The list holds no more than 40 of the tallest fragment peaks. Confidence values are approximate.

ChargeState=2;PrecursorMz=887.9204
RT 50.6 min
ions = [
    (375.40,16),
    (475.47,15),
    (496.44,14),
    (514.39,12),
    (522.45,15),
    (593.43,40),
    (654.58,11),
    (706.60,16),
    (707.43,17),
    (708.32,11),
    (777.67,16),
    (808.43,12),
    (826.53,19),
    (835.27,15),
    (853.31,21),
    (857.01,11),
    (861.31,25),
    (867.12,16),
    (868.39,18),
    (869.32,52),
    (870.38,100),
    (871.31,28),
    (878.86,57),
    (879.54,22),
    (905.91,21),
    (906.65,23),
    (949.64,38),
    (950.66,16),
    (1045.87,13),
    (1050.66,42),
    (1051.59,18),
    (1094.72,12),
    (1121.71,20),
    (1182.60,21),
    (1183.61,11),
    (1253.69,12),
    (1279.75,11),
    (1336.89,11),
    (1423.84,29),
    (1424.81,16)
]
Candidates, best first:
  [Carbamidomethyl]-YMSGGTATGDAIAFTVR, probability 60%
  YM[Carbamidomethyl]SGGTATGDAIAFTVR, probability 10%
Same sequence; the site is what is uncertain.
Identified fragments, taking the likeliest candidate: {"y3": 375.40, "y9(2+)": 475.47, "b4": 496.44, "y4": 522.45, "y5": 593.43, "y6": 706.60, "b7-18": 707.43, "y7": 777.67, "b8-18": 808.43, "b8": 826.53, "precursor-18(2+)": 878.86, "y9": 949.64, "y9 iso1": 950.66, "y10": 1050.66, "y10 iso1": 1051.59, "y11": 1121.71, "b12": 1182.60, "b12 iso1": 1183.61, "b13": 1253.69, "y13": 1279.75, "y14": 1336.89, "y15": 1423.84, "y15 iso1": 1424.81}

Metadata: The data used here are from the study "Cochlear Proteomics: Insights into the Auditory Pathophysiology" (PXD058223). Organism(s): Mus musculus. Proteins were digested with trypsin. MS instrument: LTQ Orbitrap Velos | fragmentation: CID. The fragment scans are low resolution (about ±0.5 m/z).